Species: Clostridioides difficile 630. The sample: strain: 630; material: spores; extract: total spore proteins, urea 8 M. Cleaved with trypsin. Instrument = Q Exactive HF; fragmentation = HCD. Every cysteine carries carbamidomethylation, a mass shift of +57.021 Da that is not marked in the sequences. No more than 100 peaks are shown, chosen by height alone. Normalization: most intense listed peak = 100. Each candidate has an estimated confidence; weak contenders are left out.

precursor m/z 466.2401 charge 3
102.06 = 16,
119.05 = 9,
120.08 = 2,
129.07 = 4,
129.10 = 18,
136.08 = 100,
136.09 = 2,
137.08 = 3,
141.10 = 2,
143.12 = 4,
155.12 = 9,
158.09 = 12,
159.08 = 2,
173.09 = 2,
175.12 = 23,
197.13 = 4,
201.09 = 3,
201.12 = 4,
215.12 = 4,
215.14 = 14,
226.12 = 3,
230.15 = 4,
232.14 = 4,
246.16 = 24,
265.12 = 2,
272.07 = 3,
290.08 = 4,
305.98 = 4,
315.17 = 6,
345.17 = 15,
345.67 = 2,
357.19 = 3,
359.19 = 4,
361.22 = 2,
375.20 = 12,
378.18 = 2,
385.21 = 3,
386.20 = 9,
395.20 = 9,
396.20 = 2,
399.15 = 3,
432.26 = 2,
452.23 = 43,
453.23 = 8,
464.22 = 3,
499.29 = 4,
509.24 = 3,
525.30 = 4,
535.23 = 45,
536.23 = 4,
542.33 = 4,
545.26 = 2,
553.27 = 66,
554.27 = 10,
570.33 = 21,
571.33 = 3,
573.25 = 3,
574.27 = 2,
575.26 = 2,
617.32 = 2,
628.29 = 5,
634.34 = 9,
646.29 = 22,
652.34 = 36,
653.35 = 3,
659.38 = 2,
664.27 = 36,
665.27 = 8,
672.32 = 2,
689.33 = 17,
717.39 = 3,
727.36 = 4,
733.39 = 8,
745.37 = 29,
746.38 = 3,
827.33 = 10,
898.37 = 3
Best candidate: TKESEAVVTGYGR, 99%
Theoretical neutral mass: 1395.6994 Da; Cleavages seen: 8 of 12; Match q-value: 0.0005; Protein match: Acetyl-coenzyme A carboxylase carboxyl transferase subunit beta (accD, Q187P6); Order not fixed by the main ion series: T1-K2, S4-V7
Matched peaks: 175.12 -> y1, 232.14 -> y2, 395.20 -> y3, 452.23 -> y4, 553.27 -> y5, 652.34 -> y6, 230.15 -> b2, 359.19 -> b3, 745.37 -> b7, 158.09 -> y1-NH3, 215.12 -> y2-NH3, 378.18 -> y3-NH3, 634.34 -> y6-H2O, 628.29 -> b6-H2O, 727.36 -> b7-H2O, 159.08 -> int TG, 173.09 -> int EA-CO, 201.09 -> int EA, 201.12 -> int VT, 102.06 -> imm E, 136.08 -> imm Y, 137.08 -> imm Y 13C, 453.23 -> y4 13C, 554.27 -> y5 13C, 653.35 -> y6 13C, 746.38 -> b7 13C